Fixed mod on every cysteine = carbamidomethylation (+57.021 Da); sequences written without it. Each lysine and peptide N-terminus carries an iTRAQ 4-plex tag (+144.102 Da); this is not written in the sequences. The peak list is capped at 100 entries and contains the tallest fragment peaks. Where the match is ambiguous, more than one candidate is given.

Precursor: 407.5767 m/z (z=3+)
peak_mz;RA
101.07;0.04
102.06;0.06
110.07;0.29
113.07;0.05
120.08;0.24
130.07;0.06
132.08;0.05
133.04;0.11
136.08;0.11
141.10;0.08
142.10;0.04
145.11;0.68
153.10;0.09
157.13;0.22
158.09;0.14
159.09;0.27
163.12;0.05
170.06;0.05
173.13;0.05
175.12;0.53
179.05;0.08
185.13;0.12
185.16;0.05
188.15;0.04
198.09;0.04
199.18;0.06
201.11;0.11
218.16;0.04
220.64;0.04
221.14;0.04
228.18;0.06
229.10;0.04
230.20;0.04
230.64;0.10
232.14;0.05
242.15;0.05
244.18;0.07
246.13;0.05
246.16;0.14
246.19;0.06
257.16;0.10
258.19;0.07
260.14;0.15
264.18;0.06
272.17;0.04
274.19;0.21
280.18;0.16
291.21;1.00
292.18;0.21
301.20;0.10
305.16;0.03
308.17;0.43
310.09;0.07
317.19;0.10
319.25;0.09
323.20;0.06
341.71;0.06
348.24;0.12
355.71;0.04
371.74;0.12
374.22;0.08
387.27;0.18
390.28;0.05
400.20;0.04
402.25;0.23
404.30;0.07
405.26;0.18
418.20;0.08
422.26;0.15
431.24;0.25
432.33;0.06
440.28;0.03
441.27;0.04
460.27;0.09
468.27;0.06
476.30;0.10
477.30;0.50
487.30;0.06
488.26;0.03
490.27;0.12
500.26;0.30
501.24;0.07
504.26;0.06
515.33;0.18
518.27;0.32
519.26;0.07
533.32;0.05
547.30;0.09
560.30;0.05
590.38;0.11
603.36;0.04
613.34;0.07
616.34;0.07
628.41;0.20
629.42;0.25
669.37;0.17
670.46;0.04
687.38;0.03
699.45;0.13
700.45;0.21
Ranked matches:
1. TANSLLWK | 0.90
Mods: only the fixed ones; Calculated mass: 1219.7168 Da; Error: -7.0 ppm; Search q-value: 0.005; From protein: Carboxylesterase 1D (Ces1d, Q8VCT4); Location: 375-382; Organism: Mus musculus; Order not shown by the fragments: none
Ion assignments: intact tag 145.11 | immonium W 159.09 | a1 218.16 | y2-NH3(2+) 230.64 | b1 246.16 | y1-NH3 274.19 | y1 291.21 | b2 317.19 | b3 431.24 | y2-NH3 460.27 | y2 477.30 | a4 490.27 | b4-H2O 500.26 | b4-NH3 501.24 | b4 518.27 | y3 590.38 | b5-H2O 613.34

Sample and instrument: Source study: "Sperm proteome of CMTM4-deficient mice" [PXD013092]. The sample was prepared from Mus musculus. Recorded for this sample: material: sperm; itraq mix: Cmtm4 knockout and wild type. The enzyme used for digestion was trypsin. The spectra were recorded on Q Exactive.